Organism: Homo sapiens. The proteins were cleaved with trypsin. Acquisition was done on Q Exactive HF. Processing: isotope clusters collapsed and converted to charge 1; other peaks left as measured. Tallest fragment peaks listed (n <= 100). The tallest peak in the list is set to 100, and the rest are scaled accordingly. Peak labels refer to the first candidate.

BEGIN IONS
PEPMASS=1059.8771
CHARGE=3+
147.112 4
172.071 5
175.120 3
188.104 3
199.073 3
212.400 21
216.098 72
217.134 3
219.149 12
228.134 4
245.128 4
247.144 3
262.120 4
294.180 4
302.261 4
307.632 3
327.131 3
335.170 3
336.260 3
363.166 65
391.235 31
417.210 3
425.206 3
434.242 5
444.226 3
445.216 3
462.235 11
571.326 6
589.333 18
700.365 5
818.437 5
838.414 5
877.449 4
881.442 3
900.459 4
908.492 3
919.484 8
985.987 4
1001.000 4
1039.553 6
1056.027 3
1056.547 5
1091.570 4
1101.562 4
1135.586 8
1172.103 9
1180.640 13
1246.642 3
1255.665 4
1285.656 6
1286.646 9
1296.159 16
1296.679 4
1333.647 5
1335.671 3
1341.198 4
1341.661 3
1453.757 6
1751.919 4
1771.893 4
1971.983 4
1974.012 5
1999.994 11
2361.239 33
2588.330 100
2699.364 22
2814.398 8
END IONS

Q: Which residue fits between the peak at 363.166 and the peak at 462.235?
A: The step is 99.069; valine (V) has residue mass 99.068 and matches it.

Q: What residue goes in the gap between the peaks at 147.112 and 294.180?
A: The distance between the peaks is 147.068, which fits the residue mass of phenylalanine (F), 147.068.

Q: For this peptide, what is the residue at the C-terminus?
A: K (lysine).

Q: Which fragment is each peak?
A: 147.11: y1, 188.10: a2, 199.07: b2-NH3, 216.10: b2, 217.13: internal PF-CO, 219.15: internal FV-CO, 228.13: internal VQ, 245.13: internal PF, 247.14: internal FV, 262.12: internal NF, 294.18: y2, 335.17: a3, 363.17: b3, 391.24: y3, 434.24: a4, 444.23: b4-H2O, 445.22: b4-NH3, 462.24: b4, 571.33: y5-H2O, 589.33: y5, 700.37: y6-NH3, 818.44: y7, 919.48: y8, 1056.55: y9, 1172.10: b22-NH3^2+, 1180.64: y22^2+, 1255.67: y11, 1285.66: y24-H2O^2+, 1286.65: b24-NH3^2+, 1453.76: y13, 2588.33: y24, 2699.36: y25-NH3

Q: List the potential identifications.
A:
* TNFVQPMPGEGLRPSLPTQAHTTQPTPFK - almost certain

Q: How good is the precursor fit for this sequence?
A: The computed m/z is 1059.8765; the error is therefore +0.6 ppm.

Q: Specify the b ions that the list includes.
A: b2, b3 and b4.

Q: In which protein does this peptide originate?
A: E3 SUMO-protein ligase RanBP2 (RANBP2, P49792), residues 1004 to 1032.

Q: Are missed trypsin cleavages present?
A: None were missed.